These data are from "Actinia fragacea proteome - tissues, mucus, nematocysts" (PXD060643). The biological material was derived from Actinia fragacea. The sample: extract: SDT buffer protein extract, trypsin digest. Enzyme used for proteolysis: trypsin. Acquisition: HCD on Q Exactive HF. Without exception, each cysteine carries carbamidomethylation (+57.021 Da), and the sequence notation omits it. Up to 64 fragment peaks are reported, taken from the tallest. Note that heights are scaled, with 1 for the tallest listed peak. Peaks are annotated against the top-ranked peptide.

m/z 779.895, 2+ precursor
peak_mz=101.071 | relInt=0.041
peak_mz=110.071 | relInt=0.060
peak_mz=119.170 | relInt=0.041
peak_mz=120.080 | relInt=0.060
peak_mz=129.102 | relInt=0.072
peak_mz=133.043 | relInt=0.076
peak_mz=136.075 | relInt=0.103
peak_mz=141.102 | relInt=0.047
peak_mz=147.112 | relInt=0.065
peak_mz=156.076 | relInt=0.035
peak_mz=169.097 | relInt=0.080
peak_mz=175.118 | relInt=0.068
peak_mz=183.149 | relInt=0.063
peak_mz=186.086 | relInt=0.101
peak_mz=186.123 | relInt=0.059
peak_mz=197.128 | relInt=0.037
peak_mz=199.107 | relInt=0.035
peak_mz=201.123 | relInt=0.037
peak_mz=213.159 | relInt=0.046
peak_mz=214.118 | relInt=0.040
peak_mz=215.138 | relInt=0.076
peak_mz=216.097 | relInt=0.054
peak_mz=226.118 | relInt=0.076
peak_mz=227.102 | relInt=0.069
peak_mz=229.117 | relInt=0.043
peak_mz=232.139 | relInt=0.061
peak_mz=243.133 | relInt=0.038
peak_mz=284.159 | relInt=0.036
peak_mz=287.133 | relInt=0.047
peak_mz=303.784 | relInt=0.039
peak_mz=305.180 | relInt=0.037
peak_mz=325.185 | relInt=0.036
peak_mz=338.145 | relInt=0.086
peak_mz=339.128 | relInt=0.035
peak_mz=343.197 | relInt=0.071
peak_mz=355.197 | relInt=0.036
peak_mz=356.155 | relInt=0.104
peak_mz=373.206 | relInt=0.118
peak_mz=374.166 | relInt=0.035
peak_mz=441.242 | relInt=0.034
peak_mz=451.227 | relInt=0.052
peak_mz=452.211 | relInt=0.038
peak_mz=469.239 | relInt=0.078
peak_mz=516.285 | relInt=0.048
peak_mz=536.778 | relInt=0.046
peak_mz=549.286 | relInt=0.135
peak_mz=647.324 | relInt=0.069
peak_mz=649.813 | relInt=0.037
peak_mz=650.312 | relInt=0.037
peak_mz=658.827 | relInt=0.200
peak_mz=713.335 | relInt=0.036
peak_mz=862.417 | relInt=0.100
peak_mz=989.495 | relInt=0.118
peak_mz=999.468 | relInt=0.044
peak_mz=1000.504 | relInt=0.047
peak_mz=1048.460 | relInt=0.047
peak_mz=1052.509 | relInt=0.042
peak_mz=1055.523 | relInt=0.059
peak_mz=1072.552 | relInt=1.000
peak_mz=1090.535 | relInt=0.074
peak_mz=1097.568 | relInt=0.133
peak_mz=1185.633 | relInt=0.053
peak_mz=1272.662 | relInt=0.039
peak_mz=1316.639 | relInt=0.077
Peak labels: {"y10+": 1072.552, "b4-H2O+": 356.155, "b2+": 186.086, "y8+": 862.417, "b5-H2O+": 469.239, "y6+": 647.324, "y1+": 175.118, "y10-NH3+": 1055.523, "y11+": 1185.633, "y5+": 516.285, "b3+": 287.133, "y10++": 536.778, "imm. Q": 101.071, "int GGV": 214.118, "y12+": 1272.662, "int PLN": 325.185, "b4+": 374.166}
Candidate: ANTSLPLNTMGGVQR (0.90)
PTMs: none | Calculated mass: 1557.7933 Da | Intensity explained: 40% | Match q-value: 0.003 | Peptide ends: one end was not made by the enzyme | Order taken from the database: A1-N2, P6-L7, N8-T9, G11-Q14